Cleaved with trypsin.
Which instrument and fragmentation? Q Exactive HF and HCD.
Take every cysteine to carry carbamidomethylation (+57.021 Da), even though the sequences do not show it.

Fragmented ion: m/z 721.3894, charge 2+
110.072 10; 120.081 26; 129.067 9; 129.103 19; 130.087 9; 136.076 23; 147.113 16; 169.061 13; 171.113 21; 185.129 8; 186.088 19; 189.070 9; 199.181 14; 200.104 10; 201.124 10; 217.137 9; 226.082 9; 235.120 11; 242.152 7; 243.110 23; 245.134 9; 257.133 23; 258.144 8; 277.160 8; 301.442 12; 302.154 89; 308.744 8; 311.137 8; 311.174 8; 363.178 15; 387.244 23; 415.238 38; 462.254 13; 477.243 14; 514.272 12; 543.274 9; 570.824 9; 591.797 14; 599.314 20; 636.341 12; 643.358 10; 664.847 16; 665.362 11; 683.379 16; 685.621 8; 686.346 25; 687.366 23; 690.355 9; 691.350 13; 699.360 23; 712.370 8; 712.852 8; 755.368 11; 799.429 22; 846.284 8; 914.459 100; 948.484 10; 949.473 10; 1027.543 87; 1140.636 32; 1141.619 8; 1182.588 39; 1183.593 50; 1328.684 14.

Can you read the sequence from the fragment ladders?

In neutral form, the 2+ precursor at m/z 721.3894 has a mass of 1440.764 Da.

y-ion series, C-terminus onward, starting at 19.018 (water plus a proton):
y1 147.113: +128.095 = K
y? 462.254: +315.141 = a gap that fits E + W (order open)
y? 599.314: +137.060 = H
y? 686.346: +87.032 = S
y? 799.429: +113.083 = L/I
y? 914.459: +115.030 = D
y? 1027.543: +113.084 = L/I
y? 1140.636: +113.093 = L/I
y? 1328.684: +188.048 = a gap that fits G + M (order open)
Taking the last y ion from MH+ leaves 113.09 = L/I

b ladder, starting at 1.007 for a proton, read from the N-terminus:
b2 171.113: +170.106 = a gap that fits A + V, or G + L/I (order open)
b3 302.154: +131.041 = M
b4 415.238: +113.084 = L/I
b6 643.358: +228.120 = a gap that fits D + L/I, or E + V (order open)

From b 171.113, y 1328.684 and the neutral mass: 57.02 = G

That gives LGMLLDLSH<gap 315.141>K; these steps do not settle the rest. Read L as L or I.

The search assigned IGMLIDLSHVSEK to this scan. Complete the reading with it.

- VSE: calculated 315.143, observed 315.141
Its calculated mass is 1440.765 Da, and the precursor gives 1440.764.

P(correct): 99%
Identified fragments:
mz,ion
147.113,y1
462.254,y4
599.314,y5
686.346,y6
799.429,y7
914.459,y8
1027.543,y9
514.272,y9 2+
1140.636,y10
570.824,y10 2+
636.341,y11 2+
1328.684,y12
664.847,y12 2+
171.113,b2
302.154,b3
415.238,b4
643.358,b6
129.103,y1-H2O
130.087,y1-NH3
258.144,y2-H2O
387.244,a4
189.070,GM internal
201.124,LS internal
217.137,ML-CO internal
245.134,ML internal
110.072,immonium H